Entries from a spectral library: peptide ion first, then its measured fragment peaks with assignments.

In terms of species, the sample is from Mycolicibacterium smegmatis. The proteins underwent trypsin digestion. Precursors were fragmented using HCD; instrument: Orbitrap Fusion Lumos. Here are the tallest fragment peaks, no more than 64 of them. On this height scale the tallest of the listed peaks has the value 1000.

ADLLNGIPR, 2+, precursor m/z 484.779
```
120.080 = 175
129.101 = 242
178.211 = 209
185.164 = 94
197.127 = 123
199.179 = 136
226.154 = 137
244.164 = 281
251.066 = 116
255.144 = 77 = y2-NH3
272.170 = 204 = y2
296.080 = 77
300.154 = 250 = b3
349.103 = 1000
356.714 = 112
364.121 = 95
378.235 = 181
381.285 = 135
434.777 = 404
441.767 = 181
442.272 = 289 = y4
539.289 = 73 = y5-NH3
556.318 = 710 = y5
559.343 = 205
613.328 = 131
625.388 = 90
662.341 = 42
669.400 = 335 = y6
697.228 = 45
754.449 = 58
755.459 = 67
765.447 = 48
782.481 = 54 = y7
783.457 = 325
868.548 = 168
891.424 = 43
```
Estimated confidence: 0.99

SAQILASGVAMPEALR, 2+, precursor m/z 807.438
```
136.075 = 60
159.076 = 97 = b2
175.118 = 121 = y1
176.102 = 28
178.211 = 162
199.179 = 33 = internal IL-CO
200.102 = 87 = internal AQ
214.154 = 51 = internal QI-CO
227.174 = 48 = internal IL
242.149 = 70 = internal QI
287.134 = 573 = b3
288.202 = 55 = y2
338.206 = 57
342.128 = 145
355.196 = 103
359.239 = 85 = y3
372.223 = 97 = a4
382.207 = 94 = b4-H2O
400.217 = 418 = b4
409.243 = 76
468.279 = 63
471.254 = 64 = y4-NH3
485.306 = 83 = a5
495.291 = 88 = b5-H2O
513.301 = 161 = b5
566.327 = 79 = b6-H2O
568.307 = 62 = y5-NH3
584.338 = 114 = b6
585.333 = 692 = y5
626.346 = 25
639.341 = 37
653.356 = 21 = b7-H2O
671.370 = 61 = b7
698.365 = 23 = y6-H2O
710.383 = 62 = b8-H2O
716.373 = 495 = y6
728.391 = 45 = b8
787.409 = 786 = y7
827.457 = 74 = b9
880.480 = 35 = b10-H2O
886.478 = 239 = y8
898.495 = 78 = b10
943.498 = 693 = y9
943.606 = 36
1012.517 = 26 = b11-NH3
1017.302 = 21
1030.530 = 974 = y10
1083.557 = 62 = y11-H2O
1101.567 = 1000 = y11
1171.565 = 34
1172.570 = 94
1196.646 = 34 = y12-H2O
1214.651 = 493 = y12
1327.733 = 108 = y13
```
Estimated confidence: 0.99